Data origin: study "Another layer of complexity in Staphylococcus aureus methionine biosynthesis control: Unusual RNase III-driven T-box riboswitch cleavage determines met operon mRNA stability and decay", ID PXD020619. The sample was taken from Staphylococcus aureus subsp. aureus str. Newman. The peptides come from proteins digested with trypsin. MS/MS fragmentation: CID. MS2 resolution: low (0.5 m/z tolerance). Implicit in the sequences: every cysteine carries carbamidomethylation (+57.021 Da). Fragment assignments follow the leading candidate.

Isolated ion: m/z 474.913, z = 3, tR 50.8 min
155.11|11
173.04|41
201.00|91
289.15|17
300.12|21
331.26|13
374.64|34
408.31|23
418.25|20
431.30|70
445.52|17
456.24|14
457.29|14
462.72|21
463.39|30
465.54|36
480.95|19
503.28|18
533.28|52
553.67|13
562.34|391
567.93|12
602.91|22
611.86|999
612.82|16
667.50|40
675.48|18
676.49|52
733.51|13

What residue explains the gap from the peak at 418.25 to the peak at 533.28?
The match is aspartate (D): gap 115.03, residue mass 115.03.

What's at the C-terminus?
R, that is, arginine.

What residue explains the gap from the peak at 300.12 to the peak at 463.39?
Here the gap is 163.27, a match for tyrosine (Y) with its residue mass of 163.06.

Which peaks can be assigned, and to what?
418.25 y4, 533.28 y5, 374.64 y7++, 431.30 y8++, 611.86 y11++, 408.31 y11+++, 676.49 y12++, 201.00 b2, 300.12 b3, 463.39 b4, 602.91 y11-H2O++, 667.50 y12-H2O++, 173.04 a2, 562.34 b5 or y10++

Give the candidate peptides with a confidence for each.
AEVYVLSKDEGGR
Reliability: near certain
Could also be: none in contention